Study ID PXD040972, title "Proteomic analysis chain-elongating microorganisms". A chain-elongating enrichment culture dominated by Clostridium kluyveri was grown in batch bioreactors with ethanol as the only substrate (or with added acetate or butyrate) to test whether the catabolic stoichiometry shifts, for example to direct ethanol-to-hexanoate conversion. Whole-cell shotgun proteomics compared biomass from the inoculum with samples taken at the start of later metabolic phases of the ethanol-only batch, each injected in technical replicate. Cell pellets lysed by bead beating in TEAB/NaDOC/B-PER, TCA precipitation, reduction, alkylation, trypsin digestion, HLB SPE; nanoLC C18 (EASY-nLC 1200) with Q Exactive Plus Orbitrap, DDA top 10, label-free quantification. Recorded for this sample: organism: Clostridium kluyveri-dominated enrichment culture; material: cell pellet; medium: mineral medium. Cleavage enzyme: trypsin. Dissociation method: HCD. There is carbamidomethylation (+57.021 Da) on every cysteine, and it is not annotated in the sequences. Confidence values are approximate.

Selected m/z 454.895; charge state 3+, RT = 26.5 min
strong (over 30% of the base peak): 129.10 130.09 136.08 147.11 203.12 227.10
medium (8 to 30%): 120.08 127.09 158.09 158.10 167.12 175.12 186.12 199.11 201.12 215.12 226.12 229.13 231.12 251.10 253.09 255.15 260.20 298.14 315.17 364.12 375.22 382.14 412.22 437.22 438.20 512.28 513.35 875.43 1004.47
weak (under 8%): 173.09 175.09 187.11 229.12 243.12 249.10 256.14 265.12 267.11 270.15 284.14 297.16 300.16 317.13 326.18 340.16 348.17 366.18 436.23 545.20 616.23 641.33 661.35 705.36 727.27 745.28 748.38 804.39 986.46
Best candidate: KMVEAYEHDLK, probability 99%
PTMs: none; Matched intensity: 43%; Bond coverage: 8 of 10; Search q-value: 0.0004; Measured neutral mass: 1361.663 Da
Explained peaks: 129.10 y1-H2O, 130.09 y1-NH3, 136.08 imm. Y, 147.11 y1, 243.12 b2-NH3, 260.20 y2, 300.16 internal VEA, 366.18 internal HDL, 375.22 y3, 382.14 internal EHD, 512.28 y4, 545.20 internal YEHD, 641.33 y5, 804.39 y6, 875.43 y7, 986.46 y8-H2O, 1004.47 y8